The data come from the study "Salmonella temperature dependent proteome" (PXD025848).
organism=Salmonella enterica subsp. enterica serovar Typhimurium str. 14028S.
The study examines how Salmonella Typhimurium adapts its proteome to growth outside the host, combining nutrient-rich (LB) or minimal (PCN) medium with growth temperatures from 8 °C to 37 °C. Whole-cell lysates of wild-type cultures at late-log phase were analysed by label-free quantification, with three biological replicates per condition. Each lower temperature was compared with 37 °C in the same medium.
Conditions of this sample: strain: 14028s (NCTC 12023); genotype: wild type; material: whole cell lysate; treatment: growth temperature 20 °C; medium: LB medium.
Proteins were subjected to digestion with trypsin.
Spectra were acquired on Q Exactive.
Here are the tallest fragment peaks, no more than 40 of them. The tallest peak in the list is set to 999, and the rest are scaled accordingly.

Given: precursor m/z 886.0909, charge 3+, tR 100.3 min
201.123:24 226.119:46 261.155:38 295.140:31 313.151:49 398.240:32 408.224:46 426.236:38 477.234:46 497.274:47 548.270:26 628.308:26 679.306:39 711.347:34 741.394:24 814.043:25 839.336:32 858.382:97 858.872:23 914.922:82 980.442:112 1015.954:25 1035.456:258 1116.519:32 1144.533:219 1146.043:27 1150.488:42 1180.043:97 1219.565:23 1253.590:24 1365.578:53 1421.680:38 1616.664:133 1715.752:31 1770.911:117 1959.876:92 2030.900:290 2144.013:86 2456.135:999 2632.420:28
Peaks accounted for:
201.123 → b2
226.119 → internal-PAG
261.155 → y2
313.151 → internal-PAGS
398.240 → a5
408.224 → b5-H2O
426.236 → b5
477.234 → y4
497.274 → internal-PAGSLA
548.270 → y5
679.306 → y6
839.336 → y7
858.382 → y16²⁺
914.922 → y17²⁺
980.442 → y18²⁺
1015.954 → y19²⁺
1035.456 → y9
1144.533 → y22²⁺
1150.488 → y10
1180.043 → y23²⁺
1219.565 → y24-H2O²⁺
1365.578 → y12
1616.664 → y15
1715.752 → y16
1959.876 → y18
2030.900 → y19
2144.013 → y20
2456.135 → y24
Peptide matches:
1. SLPAGSLAMIVGGHSQDPVC[+57.0215]MASENK - 99%
Monoisotopic mass: 2655.2455 Da; Mass error: +2.0 ppm; Intensity explained: 88%; Bonds covered: 18 of 25; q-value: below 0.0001; Neutral mass: 2655.251 Da